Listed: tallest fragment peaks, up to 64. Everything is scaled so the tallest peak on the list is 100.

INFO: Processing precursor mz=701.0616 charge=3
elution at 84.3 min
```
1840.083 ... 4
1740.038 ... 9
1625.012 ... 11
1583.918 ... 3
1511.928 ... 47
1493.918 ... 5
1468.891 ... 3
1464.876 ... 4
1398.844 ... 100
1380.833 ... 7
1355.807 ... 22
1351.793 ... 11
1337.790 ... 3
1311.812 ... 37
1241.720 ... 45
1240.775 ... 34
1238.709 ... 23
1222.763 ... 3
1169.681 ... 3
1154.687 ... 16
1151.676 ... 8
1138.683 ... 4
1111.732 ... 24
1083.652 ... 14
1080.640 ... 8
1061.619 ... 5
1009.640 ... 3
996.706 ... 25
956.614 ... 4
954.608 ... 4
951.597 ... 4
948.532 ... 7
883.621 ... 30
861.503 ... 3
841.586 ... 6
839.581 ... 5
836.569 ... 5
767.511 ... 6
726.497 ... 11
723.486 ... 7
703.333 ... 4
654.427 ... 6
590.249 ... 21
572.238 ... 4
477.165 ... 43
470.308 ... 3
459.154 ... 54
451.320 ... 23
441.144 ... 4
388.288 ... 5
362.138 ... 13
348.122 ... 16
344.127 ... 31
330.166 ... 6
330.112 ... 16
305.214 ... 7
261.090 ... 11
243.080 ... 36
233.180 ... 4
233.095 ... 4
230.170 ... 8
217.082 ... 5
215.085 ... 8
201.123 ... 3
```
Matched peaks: int(LS) = 201.123, int(TD) = 217.082, a(2)+ = 233.095, b(2)-H2O+ = 243.080, b(2)+ = 261.090, whole tag = 305.214, int(MTD-H2O) = 330.112, int(TDL) = 330.166, b(3)-H2O+ = 344.127, int(MTD) = 348.122, b(3)+ = 362.138, y(1)+ = 451.320, b(4)-H2O+ = 459.154, b(4)+ = 477.165, b(5)-H2O+ = 572.238, b(5)+ = 590.249, b(6)+ = 703.333, y(2)+ = 883.621, y(3)+ = 996.706, y(4)+ = 1111.732, y(5)-H2O+ = 1222.763, y(5)+ = 1240.775, y(6)+ = 1311.812, y(7)-H2O+ = 1380.833, y(7)+ = 1398.844, y(8)-H2O+ = 1493.918, y(8)+ = 1511.928, y(9)+ = 1625.012, y(10)+ = 1740.038
Best match: [Acetyl]-SMTDLLSAEDIK[TMTpro]K[TMTpro]
How sure: 0.99
Elemental formula: C79[13C]14H159N17[15N]4O30S
Theoretical neutral mass: 2100.1634 Da
Share of listed intensity explained: 69%
Bond coverage: 11 of 12
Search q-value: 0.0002
Source protein: Parvalbumin alpha (Pvalb, P02625)
Species: Rattus norvegicus
Observed mass: 2100.163 Da
Residues the ladder does not order: S1-M2

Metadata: In terms of species, the sample is from Rattus norvegicus. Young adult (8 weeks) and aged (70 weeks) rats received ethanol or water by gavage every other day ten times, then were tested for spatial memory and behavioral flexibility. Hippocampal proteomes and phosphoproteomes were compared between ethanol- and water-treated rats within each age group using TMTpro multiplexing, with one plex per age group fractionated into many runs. Sample details: material: hippocampus; time: young adult (8 weeks old at start); tmt mix: ethanol gavage and water gavage rats; fraction: 23. Proteolytic enzyme: trypsin. The mass spectrometer was Q Exactive HF.